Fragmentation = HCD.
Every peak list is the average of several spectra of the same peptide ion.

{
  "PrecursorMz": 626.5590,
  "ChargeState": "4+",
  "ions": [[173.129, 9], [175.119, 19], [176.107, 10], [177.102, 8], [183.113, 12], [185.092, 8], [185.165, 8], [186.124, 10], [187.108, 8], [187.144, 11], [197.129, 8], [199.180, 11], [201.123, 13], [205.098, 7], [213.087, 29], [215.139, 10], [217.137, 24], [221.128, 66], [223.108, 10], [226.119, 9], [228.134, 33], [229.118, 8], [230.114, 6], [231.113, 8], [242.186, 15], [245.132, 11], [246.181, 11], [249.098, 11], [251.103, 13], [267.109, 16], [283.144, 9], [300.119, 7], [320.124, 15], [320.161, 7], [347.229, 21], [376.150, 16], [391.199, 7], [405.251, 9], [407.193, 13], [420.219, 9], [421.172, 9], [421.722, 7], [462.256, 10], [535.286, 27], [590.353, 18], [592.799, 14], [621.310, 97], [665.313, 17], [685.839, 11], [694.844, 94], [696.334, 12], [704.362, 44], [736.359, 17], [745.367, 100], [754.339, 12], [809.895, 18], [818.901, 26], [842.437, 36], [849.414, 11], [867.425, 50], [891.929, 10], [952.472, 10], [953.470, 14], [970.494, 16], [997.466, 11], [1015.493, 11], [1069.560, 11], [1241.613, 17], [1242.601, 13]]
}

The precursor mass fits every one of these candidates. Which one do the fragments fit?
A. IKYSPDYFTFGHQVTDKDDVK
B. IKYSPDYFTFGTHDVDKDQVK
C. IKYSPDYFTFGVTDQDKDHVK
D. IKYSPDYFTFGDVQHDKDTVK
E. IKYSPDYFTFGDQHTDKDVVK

IKYSPDYFTFGDVQHDKDTVK, listed as D. How many b and y ions match? 12 for A, 12 for B, 11 for C, 19 for D and 14 for E.

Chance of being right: 99%
Assigned peaks: {"246.181": "y2", "347.229": "y3", "462.256": "y4", "590.353": "y5", "842.437": "y7", "421.722": "y7++", "970.494": "y8", "1069.560": "y9", "535.286": "y9++", "592.799": "y10++", "1241.613": "y11", "621.310": "y11++", "694.844": "y12++", "745.367": "y13++", "818.901": "y14++", "242.186": "b2", "405.251": "b3", "704.362": "b6", "867.425": "b7", "953.470": "y8-NH3", "685.839": "y12-H2O++", "736.359": "y13-H2O++", "809.895": "y14-H2O++", "849.414": "b7-H2O", "997.466": "b8-NH3", "173.129": "int. TV-CO", "177.102": "int. FG-CO", "183.113": "int. TV-H2O", "185.092": "int. SP", "201.123": "int. TV", "205.098": "int. FG", "213.087": "int. PD", "223.108": "int. YS-CO", "228.134": "int. VQ", "251.103": "int. YS", "300.119": "int. SPD", "320.124": "int. FGD", "376.150": "int. PDY", "421.172": "int. TFGD", "1242.601": "y11 isotope"}